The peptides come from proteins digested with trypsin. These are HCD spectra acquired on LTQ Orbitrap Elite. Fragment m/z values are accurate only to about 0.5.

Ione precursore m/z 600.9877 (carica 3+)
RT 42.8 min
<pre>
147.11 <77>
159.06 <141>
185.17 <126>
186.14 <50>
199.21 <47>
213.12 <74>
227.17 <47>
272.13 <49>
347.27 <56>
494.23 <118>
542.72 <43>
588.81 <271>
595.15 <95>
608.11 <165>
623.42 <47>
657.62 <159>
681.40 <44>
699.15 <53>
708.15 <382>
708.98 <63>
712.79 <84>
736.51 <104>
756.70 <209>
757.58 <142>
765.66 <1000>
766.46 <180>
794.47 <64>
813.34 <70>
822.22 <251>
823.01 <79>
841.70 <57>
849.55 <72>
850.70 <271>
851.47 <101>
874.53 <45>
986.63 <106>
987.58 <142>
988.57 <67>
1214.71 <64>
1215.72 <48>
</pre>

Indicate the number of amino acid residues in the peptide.
Number of residues: 16.

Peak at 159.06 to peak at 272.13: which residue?
gap=113.07; residue=leucine or isoleucine (L/I); residue mass=113.08

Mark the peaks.
y(1)+ +K = 147.11; y(3)+ +SI = 347.27; y(4)+ +F = 494.23; y(5)+ +E = 623.42; y(6)+ +I = 736.51; y(7)+ +I = 849.55; y(8)+ +H = 986.63; y(10)+ +NN = 1214.71; y(10)++ = 608.11; y(11)++ +V = 657.62; y(12)++ +T = 708.15; y(13)++ +D = 765.66; y(14)++ +I = 822.22; y(15)++ +G = 850.70; b(2)+ +TG = 159.06; b(3)+ +I = 272.13; y(13)-H2O++ = 756.70; y(15)-H2O++ = 841.70; precursor-H2O+++ = 595.15; y(10)+ M+1 = 1215.72

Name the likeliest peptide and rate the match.
TGIDTVNNHIIEFSIK [near certain, 99%]

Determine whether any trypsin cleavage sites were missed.
None.

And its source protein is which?
Meso-diaminopimelate D-dehydrogenase (Ccel_2533, B8I696, Ruminiclostridium cellulolyticum), residues 260 to 275.